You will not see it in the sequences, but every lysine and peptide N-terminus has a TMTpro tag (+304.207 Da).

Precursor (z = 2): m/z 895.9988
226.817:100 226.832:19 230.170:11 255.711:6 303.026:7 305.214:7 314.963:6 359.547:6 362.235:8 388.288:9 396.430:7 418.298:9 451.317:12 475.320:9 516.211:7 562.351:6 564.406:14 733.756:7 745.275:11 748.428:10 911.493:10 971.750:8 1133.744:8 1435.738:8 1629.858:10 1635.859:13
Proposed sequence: GLSWYNSDLK, probability 0.99
Modifications: only the fixed ones
Elemental formula: C70[13C]14H129N15[15N]4O23
Calculated monoisotopic mass: 1789.9860 Da
Precursor mass error: -1.6 ppm
Protein match: Cell wall surface anchor family protein (Bd2734, Q6MJN8)
Protein positions: 404-413
Species: Bdellovibrio bacteriovorus
Order taken from the database: N6-D8
Annotated peaks:
226.817 100 unassigned
226.832 19 unassigned
230.170 11 unassigned
255.711 6 unassigned
303.026 7 unassigned
305.214 7 whole tag
314.963 6 unassigned
359.547 6 unassigned
362.235 8 b1
388.288 9 unassigned
396.430 7 unassigned
418.298 9 unassigned
451.317 12 y1
475.320 9 b2
516.211 7 unassigned
562.351 6 b3
564.406 14 y2
733.756 7 unassigned
745.275 11 unassigned
748.428 10 b4
911.493 10 b5
971.750 8 unassigned
1133.744 8 unassigned
1435.738 8 unassigned
1629.858 10 unassigned
1635.859 13 unassigned

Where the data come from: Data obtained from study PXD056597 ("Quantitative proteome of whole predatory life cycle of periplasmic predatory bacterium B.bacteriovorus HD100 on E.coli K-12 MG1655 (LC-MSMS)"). Origin (species): Bdellovibrio bacteriovorus HD100. Conditions of this sample: strain: HD100 and K-12 MG1655; material: cell pellet; genotype: wild type; medium: Ca/HEPES buffer. The protease used was trypsin. Instrument: Orbitrap Fusion Lumos.